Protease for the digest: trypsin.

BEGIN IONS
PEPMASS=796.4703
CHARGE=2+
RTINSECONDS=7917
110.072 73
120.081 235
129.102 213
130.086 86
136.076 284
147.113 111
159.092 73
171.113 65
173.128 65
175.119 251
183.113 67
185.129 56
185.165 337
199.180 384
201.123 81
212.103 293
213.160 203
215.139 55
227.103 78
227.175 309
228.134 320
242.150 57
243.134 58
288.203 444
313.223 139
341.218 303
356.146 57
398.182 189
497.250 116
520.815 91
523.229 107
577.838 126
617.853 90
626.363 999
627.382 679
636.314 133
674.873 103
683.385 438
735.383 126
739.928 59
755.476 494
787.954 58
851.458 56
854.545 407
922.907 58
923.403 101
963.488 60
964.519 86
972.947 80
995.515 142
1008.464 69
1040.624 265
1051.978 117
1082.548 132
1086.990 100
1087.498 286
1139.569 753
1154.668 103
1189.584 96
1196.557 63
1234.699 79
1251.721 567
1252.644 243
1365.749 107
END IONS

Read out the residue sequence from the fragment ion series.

Precursor: m/z 796.4703; charge: 2+; neutral mass: 1590.926 Da.

y series read C-terminus first; origin at water plus a proton (19.018):
y1 175.119: +156.101 = R
y2 288.203: +113.084 = L/I
y(n) 627.382: +339.179 = an open gap
y(n) 755.476: +128.094 = K
y(n) 854.545: +99.069 = V
y(n) 1040.624: +186.079 = W
y(n) 1154.668: +114.044 = N
y(n) 1251.721: +97.053 = P
Interval from the last y ion to the full peptide (MH+): 340.21 = an open gap

Reading from the N-terminal end, the b series starts at a proton (1.007):
b2 227.175: +226.168 = possibly L/I + L/I
b3 341.218: +114.043 = N

Sequence with mass gaps: <226.168>NPNWVK<339.179>LR. L stands for leucine or isoleucine, which have the same mass.

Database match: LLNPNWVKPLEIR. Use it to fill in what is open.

LL weighs 226.168, for the gap of 226.168.
PLE weighs 339.179, for the gap of 339.179.
Its calculated mass is 1590.925 Da, and the precursor gives 1590.926.

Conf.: secure, 99%
Fragment ions:
W immonium	159.092
y1	175.119
a2	199.180
NP internal	212.103
LE-CO internal	215.139
b2	227.175
LN internal	228.134
LE internal	243.134
y2	288.203
a3	313.223
b3	341.218
PNW internal	398.182
PNWV internal	497.250
y8^2+	520.815
y9^2+	577.838
y10-NH3^2+	617.853
y10^2+	626.363
y5	627.382
y11-NH3^2+	674.873
y11^2+	683.385
y12^2+	739.928
y6	755.476
precursor-NH3^2+	787.954
y7	854.545
y8	1040.624
y9	1154.668
y10-NH3	1234.699
y10	1251.721